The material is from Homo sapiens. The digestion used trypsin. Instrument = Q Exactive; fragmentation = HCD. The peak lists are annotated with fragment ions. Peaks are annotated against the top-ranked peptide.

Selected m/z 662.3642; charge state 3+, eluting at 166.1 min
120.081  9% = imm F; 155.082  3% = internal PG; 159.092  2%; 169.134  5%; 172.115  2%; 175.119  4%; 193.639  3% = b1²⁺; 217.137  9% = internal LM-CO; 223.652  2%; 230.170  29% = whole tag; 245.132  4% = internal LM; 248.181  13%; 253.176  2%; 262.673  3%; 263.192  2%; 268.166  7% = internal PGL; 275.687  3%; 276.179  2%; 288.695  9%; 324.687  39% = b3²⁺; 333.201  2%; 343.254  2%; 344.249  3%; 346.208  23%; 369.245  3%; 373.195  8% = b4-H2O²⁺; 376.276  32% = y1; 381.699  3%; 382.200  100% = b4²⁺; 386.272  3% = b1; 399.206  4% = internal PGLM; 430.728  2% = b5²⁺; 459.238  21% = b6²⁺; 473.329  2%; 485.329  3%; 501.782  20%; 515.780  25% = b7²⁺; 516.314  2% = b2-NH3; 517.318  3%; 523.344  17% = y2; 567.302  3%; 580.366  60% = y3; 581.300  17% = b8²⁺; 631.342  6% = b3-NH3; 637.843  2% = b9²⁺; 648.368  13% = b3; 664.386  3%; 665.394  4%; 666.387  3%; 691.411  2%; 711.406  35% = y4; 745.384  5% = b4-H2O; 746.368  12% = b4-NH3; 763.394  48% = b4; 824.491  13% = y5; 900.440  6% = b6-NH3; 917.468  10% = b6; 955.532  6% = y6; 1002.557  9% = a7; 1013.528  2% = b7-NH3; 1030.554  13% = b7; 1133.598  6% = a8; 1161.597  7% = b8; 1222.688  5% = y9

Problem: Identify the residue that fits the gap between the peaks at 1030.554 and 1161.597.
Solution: Observed difference: 131.043. Matching residue: methionine (M). Residue mass: 131.040.

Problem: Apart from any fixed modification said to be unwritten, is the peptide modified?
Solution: Affirmative: a TMT 6/10/11-plex tag on the N-terminus and a TMT 6/10/11-plex tag on K13.

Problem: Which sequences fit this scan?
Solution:
1. [TMT6plex]-RFDDPGLMLMGFK[TMT6plex] [99%]

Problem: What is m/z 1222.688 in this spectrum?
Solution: Assignment for m/z 1222.688: y9, i.e. the last 9 residues (PGLMLMGFK), charge 1+.